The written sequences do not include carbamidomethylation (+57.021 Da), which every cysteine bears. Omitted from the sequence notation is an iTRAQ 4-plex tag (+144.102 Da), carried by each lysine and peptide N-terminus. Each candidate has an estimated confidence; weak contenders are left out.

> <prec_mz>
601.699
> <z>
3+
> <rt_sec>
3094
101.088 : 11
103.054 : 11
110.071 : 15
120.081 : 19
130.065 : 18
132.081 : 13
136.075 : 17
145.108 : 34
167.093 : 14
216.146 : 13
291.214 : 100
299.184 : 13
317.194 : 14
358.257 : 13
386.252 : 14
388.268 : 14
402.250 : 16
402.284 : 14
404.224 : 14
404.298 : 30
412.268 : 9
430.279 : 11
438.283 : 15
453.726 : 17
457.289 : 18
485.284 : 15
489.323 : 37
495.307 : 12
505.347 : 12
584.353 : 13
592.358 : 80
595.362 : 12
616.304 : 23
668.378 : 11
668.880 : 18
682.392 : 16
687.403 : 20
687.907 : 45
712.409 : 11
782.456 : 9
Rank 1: ATLPSPDKLPGFK - high
Chemical formula: C76[13C]9H139N18[15N]3O21 | Theoretical neutral mass: 1802.0667 Da | Matched intensity: 53% | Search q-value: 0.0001 | Taxon: Homo sapiens | Observed mass: 1802.075 Da
Fragment annotation:
y1	291.214
y2	438.283
y3	495.307
y4	592.358
y6(2+)	489.323
y8(2+)	595.362
y10(2+)	687.403
b1	216.146
b2	317.194
b3	430.279
b2-H2O	299.184
b3-H2O	412.268
a3	402.284
internal PDK	485.284
internal PSPDKL	782.456
immonium F	120.081
intact tag	145.108

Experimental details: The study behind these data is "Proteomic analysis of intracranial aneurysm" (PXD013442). Species: Homo sapiens. Conditions of this sample: material: brain vessel tissue; groups in itraq mix: control and three intracranial aneurysm subgroups (pooled). The digest was prepared with trypsin. For these measurements the instrument was LTQ Orbitrap and fragmentation was done by HCD.